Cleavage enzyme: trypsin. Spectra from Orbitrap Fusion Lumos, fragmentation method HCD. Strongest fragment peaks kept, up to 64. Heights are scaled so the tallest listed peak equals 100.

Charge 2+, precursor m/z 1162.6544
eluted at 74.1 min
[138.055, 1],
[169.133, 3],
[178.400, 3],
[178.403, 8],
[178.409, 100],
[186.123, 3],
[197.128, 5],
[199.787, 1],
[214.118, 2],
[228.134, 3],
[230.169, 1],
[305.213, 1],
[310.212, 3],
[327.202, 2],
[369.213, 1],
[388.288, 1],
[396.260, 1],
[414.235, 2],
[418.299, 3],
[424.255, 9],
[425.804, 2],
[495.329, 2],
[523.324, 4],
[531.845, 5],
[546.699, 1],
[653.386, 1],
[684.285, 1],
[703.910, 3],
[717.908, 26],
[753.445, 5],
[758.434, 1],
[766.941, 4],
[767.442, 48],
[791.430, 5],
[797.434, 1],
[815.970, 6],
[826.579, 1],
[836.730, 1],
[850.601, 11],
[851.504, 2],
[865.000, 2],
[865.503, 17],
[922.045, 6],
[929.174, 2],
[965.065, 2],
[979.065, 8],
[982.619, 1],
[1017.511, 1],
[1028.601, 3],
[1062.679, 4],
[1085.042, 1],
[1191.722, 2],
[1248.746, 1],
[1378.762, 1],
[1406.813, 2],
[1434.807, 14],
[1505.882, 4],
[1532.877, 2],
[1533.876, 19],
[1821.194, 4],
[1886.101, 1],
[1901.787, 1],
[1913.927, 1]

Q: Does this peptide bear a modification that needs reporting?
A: Yes, this peptide carries a TMTpro tag on the N-terminus and a TMTpro tag on K2.

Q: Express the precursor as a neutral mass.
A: From (m/z − 1.00728) × 2 we get 2323.294 Da.

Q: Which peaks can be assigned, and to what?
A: 169.13 = VP-CO internal; 186.12 = NV-CO internal; 197.13 = VP internal; 214.12 = NV internal; 228.13 = LN internal; 305.21 = whole tag; 310.21 = PVL internal; 327.20 = VLN internal; 414.24 = LNVS internal; 418.30 = b1; 424.26 = PVLN internal; 523.32 = PVLNV internal; 717.91 = b8 2+; 758.43 = b9-H2O 2+; 767.44 = b9 2+; 791.43 = y7; 815.97 = b10 2+; 850.60 = b2; 865.50 = b11 2+; 922.05 = b12 2+; 979.07 = b13 2+; 1028.60 = b14 2+; 1062.68 = b4; 1191.72 = b5; 1248.75 = b6; 1406.81 = a8; 1434.81 = b8; 1505.88 = a9; 1533.88 = b9

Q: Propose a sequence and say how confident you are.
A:
1. [TMTpro]-LK[TMTpro]PDEGGEVPVLNVSY	99%

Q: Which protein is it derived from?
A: ATP-binding cassette sub-family E member 1 (ABCE1, P61221), residues 396 to 411.

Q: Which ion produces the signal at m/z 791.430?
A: You are looking at y7 at m/z 791.430, which corresponds to the last 7 residues (PVLNVSY), charge 1+.

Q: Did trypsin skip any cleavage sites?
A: No missed cleavages.